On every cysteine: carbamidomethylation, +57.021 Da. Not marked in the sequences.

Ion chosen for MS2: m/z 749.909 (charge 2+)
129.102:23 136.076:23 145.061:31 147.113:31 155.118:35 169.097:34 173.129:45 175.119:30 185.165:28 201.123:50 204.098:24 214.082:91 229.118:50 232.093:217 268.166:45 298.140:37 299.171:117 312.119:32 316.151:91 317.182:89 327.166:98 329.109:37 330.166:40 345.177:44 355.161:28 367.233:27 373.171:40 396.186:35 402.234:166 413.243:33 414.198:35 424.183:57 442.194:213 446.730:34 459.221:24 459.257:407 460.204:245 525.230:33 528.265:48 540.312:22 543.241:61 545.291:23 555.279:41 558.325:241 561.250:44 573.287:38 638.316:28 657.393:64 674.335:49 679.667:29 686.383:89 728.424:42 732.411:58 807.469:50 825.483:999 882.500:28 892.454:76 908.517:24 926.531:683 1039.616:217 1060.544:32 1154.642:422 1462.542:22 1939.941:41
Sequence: SGSIDITPAVVGPGTK, 0.99
Elemental formula: C65H111N17O23 | Calculated mass: 1497.8039 Da | Share of listed intensity explained: 82% | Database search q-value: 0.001 | From protein: Uncharacterized protein (NVIE_016740, A0A060HS03) | Cleavage: one end was not made by the enzyme
Fragment annotation: 825.483 y9; 926.531 y10; 1154.642 y12; 459.257 y5; 460.204 b5; 558.325 y6; 232.093 b3; 1039.616 y11; 442.194 b5-18; 402.234 y4; 327.166 b4-18; 214.082 b3-18; 316.151 internal SID; 317.182 a4; 657.393 y7; 201.123 internal SI; 229.118 internal ID; 807.469 y9-18; 674.335 b7; 173.129 internal SI-28; 268.166 internal PAV; 345.177 b4; 728.424 y8; 555.279 b6-18; 330.166 internal DIT; 373.171 internal GSID; 573.287 b6; 298.140 internal SID-18; 169.097 internal PA; 413.243 y9^2+; 145.061 b2; 147.113 y1; 367.233 internal PAVV; 908.517 y10-18; 204.098 a3; 129.102 y1-18; 545.291 a6; 540.312 y6-18

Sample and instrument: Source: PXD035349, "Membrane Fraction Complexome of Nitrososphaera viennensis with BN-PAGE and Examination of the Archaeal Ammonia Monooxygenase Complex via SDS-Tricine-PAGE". Species of origin: Nitrososphaera viennensis EN76. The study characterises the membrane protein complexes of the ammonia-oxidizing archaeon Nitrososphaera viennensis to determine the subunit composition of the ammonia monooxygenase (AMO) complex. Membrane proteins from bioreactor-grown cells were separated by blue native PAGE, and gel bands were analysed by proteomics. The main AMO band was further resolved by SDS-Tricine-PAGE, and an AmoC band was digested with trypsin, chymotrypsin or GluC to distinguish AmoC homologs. Membrane fractions were isolated by ultracentrifugation, solubilised with DDM and separated by 3-12% BN-PAGE or 15% SDS-Tricine-PAGE. Gel bands were reduced, alkylated and digested with trypsin, chymotrypsin or GluC, then desalted on C18 StageTips. Analysis by nanoLC-MS/MS on a Q Exactive HF-X with HCD. Experimental condition: strain: EN76; material: membrane fraction; medium: freshwater medium with ammonium chloride and pyruvate; setting: continuous bioreactor culture; extract: n-dodecyl-beta-D-maltoside solubilised membrane proteins, gel bands. Protein cleavage by trypsin. Note that fragments of known charge are reported as if singly charged.